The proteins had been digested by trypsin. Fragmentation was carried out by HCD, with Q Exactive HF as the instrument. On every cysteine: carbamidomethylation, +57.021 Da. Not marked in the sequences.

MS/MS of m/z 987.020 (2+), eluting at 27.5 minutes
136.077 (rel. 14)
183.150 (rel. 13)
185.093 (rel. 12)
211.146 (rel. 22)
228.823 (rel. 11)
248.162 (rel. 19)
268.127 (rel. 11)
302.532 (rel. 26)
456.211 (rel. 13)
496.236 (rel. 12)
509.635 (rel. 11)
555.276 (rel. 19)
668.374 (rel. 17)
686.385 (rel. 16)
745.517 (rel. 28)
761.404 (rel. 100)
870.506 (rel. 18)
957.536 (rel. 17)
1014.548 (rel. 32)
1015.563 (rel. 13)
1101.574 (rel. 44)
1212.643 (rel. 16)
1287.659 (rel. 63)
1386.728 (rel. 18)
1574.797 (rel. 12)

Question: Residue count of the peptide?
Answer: 19 residues in total.

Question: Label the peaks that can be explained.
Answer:
* 248.162 = y2+
* 761.404 = y7+
* 957.536 = y9+
* 1014.548 = y10+
* 1101.574 = y11+
* 1287.659 = y12+
* 1386.728 = y13+
* 1574.797 = y15+
* 211.146 = b2+
* 686.385 = b7+
* 1212.643 = b12+
* 668.374 = b7-H2O+
* 183.150 = a2+
* 185.093 = int. PS

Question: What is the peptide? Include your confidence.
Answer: {"IPTSSTVWSGPVPSETVTK": "very high, 99%"}

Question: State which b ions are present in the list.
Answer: b2, b7 and b12.